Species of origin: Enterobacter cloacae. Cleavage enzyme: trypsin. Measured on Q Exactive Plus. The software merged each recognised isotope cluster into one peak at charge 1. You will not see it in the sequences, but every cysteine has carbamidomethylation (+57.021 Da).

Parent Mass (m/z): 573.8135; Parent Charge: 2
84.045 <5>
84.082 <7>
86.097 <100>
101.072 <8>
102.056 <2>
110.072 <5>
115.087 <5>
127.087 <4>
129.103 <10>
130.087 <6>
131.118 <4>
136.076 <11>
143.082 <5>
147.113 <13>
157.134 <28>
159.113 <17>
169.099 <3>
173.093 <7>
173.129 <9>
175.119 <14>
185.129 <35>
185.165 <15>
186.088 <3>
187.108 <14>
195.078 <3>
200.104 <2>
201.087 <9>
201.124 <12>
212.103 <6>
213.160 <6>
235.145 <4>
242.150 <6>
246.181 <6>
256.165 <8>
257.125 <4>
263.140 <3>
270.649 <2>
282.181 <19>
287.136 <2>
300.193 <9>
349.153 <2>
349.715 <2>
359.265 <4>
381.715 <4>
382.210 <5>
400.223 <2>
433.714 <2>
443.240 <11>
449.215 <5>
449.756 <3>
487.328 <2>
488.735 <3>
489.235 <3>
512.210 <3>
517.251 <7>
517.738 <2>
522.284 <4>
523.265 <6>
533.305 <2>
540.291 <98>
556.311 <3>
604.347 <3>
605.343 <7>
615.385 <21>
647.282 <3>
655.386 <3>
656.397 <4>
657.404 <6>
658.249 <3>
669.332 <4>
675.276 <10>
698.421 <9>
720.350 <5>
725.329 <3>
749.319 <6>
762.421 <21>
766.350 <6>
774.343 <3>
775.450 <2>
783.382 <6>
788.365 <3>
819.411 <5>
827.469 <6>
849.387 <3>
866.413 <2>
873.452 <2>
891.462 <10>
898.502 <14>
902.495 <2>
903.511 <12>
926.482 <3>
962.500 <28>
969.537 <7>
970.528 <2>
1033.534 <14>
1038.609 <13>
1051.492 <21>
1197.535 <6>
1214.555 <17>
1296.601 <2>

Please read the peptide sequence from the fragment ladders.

For the precursor at m/z 573.8135 in charge state 2+, the neutral mass is 1145.612 Da.

y series, read from the C-terminus, beginning at water plus a proton (19.018):
y1 147.113: +128.095 = K
y2 246.181: +99.068 = V
y3 359.265: +113.084 = L/I
y4 487.328: +128.063 = Q
y 615.385: +128.057 = a gap that may be Q, or A + G (this step gives no order)
y 762.421: +147.036 = M(+15.99)
y 891.462: +129.041 = E
y 962.500: +71.038 = A
y 1033.534: +71.034 = A
Subtract the last y ion from the whole peptide (MH+): 113.09 = L/I

Series: b; read from: N-terminus; start: a proton (1.007):
b2 185.129: +184.122 = a gap that may be A + L/I (this step gives no order)
b3 256.165: +71.036 = A
b 788.365: +532.200 = an unread stretch
Last b ion to MH+ minus water: 340.24 = an unread stretch

Putting the steps together: LAAEM(+15.99)[gap 128.057]QLVK. This is not a full sequence. Leu and Ile weigh the same, so both are written L.

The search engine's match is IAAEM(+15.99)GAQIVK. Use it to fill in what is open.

128.057 = GA (calculated 128.059)
Its calculated mass is 1145.611 Da, and the precursor gives 1145.612.

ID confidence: confident
Fragment ions: immonium E-H2O at 84.045, immonium K-NH3 at 84.082, immonium L/I at 86.097, immonium Q at 101.072, immonium E at 102.056, y1-H2O at 129.103, y1-NH3 at 130.087, y1 at 147.113, a2 at 157.134, b2 at 185.129, y2 at 246.181, b3 at 256.165, internal GAQ at 257.125, y7-CH4SO^2+ at 349.715, y3 at 359.265, y7^2+ at 381.715, y4 at 487.328, y6 at 615.385, y7-CH4SO at 698.421, y7 at 762.421, b8 at 788.365, y8-CH4SO at 827.469, y8-H2O at 873.452, y8 at 891.462, y9-CH4SO at 898.502, y9 at 962.500, y10-CH4SO at 969.537, y10 at 1033.534